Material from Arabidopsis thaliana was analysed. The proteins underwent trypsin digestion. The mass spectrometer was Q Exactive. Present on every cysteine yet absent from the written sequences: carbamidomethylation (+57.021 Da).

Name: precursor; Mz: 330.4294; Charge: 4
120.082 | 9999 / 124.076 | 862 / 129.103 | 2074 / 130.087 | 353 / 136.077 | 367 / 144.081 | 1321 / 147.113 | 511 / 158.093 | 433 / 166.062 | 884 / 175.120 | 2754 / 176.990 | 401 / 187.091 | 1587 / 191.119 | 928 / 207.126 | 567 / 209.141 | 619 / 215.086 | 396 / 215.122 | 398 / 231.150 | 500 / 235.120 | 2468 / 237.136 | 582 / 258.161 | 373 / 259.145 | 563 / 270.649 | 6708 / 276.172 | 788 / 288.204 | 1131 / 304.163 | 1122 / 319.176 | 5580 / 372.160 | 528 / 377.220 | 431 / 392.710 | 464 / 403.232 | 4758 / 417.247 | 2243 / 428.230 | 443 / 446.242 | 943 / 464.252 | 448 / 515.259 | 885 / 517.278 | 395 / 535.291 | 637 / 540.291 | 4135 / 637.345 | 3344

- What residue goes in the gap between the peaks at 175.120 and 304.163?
  The spacing comes out at 129.043. That corresponds to glutamate (E), residue mass 129.043.

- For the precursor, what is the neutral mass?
  Result 1317.688 Da; calc: (m/z − 1.00728) × 4.

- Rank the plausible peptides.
  1. KFTSAFPHVER	0.99

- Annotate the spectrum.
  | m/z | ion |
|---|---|
| 120.08 | immonium F |
| 158.09 | y1-NH3 |
| 175.12 | y1 |
| 207.13 | int PH-CO |
| 209.14 | int HV-CO |
| 235.12 | int PH |
| 237.14 | int HV |
| 258.16 | b2-H2O |
| 259.15 | b2-NH3 |
| 270.65 | y4²⁺ |
| 276.17 | b2 |
| 304.16 | y2 |
| 319.18 | y5²⁺ |
| 377.22 | b3 |
| 392.71 | y6²⁺ |
| 403.23 | y3 |
| 428.23 | y7²⁺ |
| 446.24 | b4-H2O |
| 464.25 | b4 |
| 517.28 | b5-H2O |
| 535.29 | b5 |
| 540.29 | y4 |
| 637.35 | y5 |

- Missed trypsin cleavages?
  Missed cleavage count: 1; located after K1.

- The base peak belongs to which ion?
  You are looking at immonium F at m/z 120.082, which corresponds to the immonium ion of phenylalanine.

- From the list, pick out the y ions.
  y1, y2, y3, y4, y5, y6 and y7.

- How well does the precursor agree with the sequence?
  Error in ppm: +4.2 (calculated m/z 330.4280).